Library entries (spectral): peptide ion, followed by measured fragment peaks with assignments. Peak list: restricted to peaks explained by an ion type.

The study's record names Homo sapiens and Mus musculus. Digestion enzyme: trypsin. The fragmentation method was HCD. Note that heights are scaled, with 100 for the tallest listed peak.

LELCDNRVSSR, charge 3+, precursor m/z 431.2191
112.087	3 = immonium R-NH3
158.091	2 = y1-NH3
159.112	8 = internal VS-CO
175.119	8 = y1
187.108	9 = internal VS
189.105	2 = internal LC-CO
215.139	44 = a2
217.100	2 = internal LC
225.122	1 = b2-H2O
243.134	19 = b2
245.124	1 = y2-NH3
262.152	2 = y2
349.182	4 = y3
350.697	2 = y6-H2O++
351.191	3 = y6-NH3++
359.701	47 = y6++
417.213	6 = y7++
448.249	4 = y4
460.207	2 = y8-NH3++
468.719	21 = y8++
516.258	4 = y9-H2O++
516.749	5 = y9-NH3++
525.260	100 = y9++
580.776	14 = y10-H2O++
589.782	63 = y10++
701.364	2 = y6-NH3
919.406	9 = y8-NH3
Reliability: 99%

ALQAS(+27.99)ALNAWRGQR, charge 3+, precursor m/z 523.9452
157.133	68 = a2
159.091	9 = immonium W
172.108	4 = internal QA-CO
175.119	16 = y1
185.128	22 = b2
200.103	4 = internal QA
200.140	3 = internal LN-CO
228.135	4 = internal LN
242.150	11 = internal LQ
313.187	8 = b3
360.199	5 = y3
387.210	6 = y6++
444.233	18 = y7++
499.270	3 = y4-NH3
500.774	14 = y8++
536.296	12 = y9++
584.801	4 = y10-H2O++
593.807	51 = y10++
629.325	85 = y11++
684.350	7 = y12-H2O++
684.843	40 = y12-NH3++
693.355	100 = y12++
749.899	3 = y13++
756.393	6 = y6-NH3
870.431	11 = y7-NH3
983.516	3 = y8-NH3
Reliability: 90%

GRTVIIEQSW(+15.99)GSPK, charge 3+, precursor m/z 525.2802
112.087	7 = immonium R-NH3
129.102	72 = y1-H2O
130.086	32 = y1-NH3
147.113	56 = y1
159.092	7 = immonium W
226.156	13 = y2-H2O
244.166	52 = y2
331.197	9 = y3
370.209	10 = y4-H2O
388.219	21 = y4
414.246	31 = b4
499.335	23 = a5
527.330	100 = b5
590.293	11 = y5
640.415	47 = b6
677.329	27 = y6
769.461	31 = b7
787.372	11 = y7-H2O
916.417	9 = y8-H2O
934.431	14 = y8
Reliability: 90%